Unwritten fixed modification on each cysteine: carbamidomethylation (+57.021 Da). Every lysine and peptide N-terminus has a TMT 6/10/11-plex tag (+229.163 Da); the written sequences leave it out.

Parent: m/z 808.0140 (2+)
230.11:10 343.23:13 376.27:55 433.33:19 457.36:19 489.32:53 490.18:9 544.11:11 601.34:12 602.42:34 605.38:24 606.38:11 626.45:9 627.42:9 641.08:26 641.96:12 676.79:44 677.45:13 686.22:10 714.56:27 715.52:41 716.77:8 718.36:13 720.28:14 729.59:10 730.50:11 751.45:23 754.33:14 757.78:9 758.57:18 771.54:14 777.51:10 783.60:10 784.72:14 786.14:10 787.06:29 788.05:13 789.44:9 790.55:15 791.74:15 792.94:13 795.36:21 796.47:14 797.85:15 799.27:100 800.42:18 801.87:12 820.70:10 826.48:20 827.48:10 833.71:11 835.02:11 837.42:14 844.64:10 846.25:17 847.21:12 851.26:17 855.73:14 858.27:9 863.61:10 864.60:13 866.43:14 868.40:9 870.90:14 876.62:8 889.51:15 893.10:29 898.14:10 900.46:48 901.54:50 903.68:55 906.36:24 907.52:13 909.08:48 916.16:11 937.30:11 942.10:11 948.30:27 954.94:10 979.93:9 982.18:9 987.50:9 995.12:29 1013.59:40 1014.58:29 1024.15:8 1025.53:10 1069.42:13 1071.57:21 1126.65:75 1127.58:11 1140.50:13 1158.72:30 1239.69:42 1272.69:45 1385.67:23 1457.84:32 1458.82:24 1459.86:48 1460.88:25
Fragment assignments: 376.27 (y1 +K), 489.32 (y2 +L), 602.42 (y3 +I), 715.52 (y4 +L), 844.64 (y5 +Q(deam)), 901.54 (y6 +G), 1071.57 (y8 +GL), 1158.72 (y9 +S), 1272.69 (y10 +N), 343.23 (b1 +L), 457.36 (b2 +N), 601.34 (b4 +SG), 771.54 (b6 +LG), 900.46 (b7 +Q(deam)), 1013.59 (b8 +L), 1126.65 (b9 +I), 1239.69 (b10 +L), 799.27 (p-H2O++), 490.18 (y2 iso1), 1127.58 (b9 iso1)
Proposed sequence: LNSGLGQ(deam)LILK
Est. probability: 99%
Modified residues: deamidation on Q7; Calculated monoisotopic mass: 1614.0122 Da; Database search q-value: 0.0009; From protein: Actin-binding LIM protein 1 (ABLIM1, O14639); Measured neutral mass: 1614.013 Da; Order not shown by the fragments: none

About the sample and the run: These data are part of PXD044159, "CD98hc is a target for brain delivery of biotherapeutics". The sample was obtained from Homo sapiens. The digest was prepared with trypsin. Peptides were fragmented with CID and the spectra were recorded on Orbitrap Fusion. Fragments were measured at unit resolution, so match them within 0.5 m/z.